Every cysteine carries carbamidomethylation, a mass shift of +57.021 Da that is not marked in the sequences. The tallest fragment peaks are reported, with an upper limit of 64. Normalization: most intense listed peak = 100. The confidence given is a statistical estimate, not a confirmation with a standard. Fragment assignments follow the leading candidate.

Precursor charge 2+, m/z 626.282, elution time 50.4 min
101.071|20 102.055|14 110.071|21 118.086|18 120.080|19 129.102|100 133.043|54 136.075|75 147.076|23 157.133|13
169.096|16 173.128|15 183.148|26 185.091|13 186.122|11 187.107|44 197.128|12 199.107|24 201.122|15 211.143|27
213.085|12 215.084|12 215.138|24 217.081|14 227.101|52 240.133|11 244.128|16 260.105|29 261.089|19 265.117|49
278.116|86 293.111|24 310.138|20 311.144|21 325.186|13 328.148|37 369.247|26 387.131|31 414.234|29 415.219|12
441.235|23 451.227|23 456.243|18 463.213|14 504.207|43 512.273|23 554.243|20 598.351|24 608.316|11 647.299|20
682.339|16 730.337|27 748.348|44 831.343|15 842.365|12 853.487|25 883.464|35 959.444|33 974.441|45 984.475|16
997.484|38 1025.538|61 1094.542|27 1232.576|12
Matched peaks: 118.086 [y1], 278.116 [y2], 504.207 [y4], 831.343 [y7], 959.444 [y8], 293.111 [b2], 647.299 [b5], 748.348 [b6], 974.441 [b8], 260.105 [y2-H2O], 730.337 [b6-H2O], 265.117 [a2], 310.138 [PET-H2O internal], 328.148 [PET internal], 387.131 [PEC internal], 456.243 [KPET internal], 554.243 [PETPE internal], 102.055 [imm(E)], 133.043 [imm(C(cam))], 136.075 [imm(Y)]
Assignment: YEKPETPECV
Probability: 0.99
Other contenders: nothing close
Chemical formula: C54H82N12O20S
Share of listed intensity explained: 41%
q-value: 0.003
Order not fixed by the main ion series: Y1-E2, P4-E5, P7-E8

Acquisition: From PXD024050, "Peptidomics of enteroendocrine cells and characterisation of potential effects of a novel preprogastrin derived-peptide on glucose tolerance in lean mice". Sample species: Mus musculus. Digestion enzyme: none used. Instrument: Q Exactive.